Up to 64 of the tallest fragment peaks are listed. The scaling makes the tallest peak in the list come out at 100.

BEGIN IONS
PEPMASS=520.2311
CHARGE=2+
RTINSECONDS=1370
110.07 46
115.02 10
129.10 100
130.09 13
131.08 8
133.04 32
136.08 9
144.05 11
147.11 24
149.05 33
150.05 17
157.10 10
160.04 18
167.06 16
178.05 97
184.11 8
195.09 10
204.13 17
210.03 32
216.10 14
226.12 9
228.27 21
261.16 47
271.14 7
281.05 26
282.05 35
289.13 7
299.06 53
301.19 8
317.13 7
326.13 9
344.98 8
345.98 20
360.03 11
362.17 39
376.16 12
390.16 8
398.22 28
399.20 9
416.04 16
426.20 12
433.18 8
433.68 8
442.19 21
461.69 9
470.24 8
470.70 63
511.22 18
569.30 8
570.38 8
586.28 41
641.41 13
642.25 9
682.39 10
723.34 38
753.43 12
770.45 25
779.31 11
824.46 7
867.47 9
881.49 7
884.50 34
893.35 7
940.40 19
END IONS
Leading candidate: VGC(cam)HGMHGGK
Conf.: 99%
Modifications: carbamidomethylation on C3 | Mass error: -1.1 ppm | From protein: Apolipophorins (LOC112453878, A0A6J1PMU0) | Specificity: one end was not made by the enzyme
Peak assignments:
110.07 imm H
129.10 a2
130.09 y1-17
133.04 imm C(cam)
147.11 y1
157.10 b2
195.09 HG internal
204.13 y2
261.16 y3
289.13 a3
317.13 b3
326.13 HGM internal
362.17 y7^2
390.16 b7^2
398.22 y4
433.68 y8-17^2
442.19 y8^2
470.70 y9^2
586.28 y6
642.25 b6
723.34 y7
779.31 b7
893.35 b9
940.40 y9

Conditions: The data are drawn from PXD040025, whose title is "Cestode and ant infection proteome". Species sampled: Temnothorax nylanderi. The study asks how the cestode Anomotaenia brevis changes its ant intermediate host Temnothorax nylanderi, which lives longer and changes behaviour and colour when infected. Haemolymph proteomes of infected ants and uninfected ants were compared to find parasite-secreted proteins and shifts in host proteins. The digestion used trypsin. Instrument and fragmentation method: Q Exactive HF, HCD.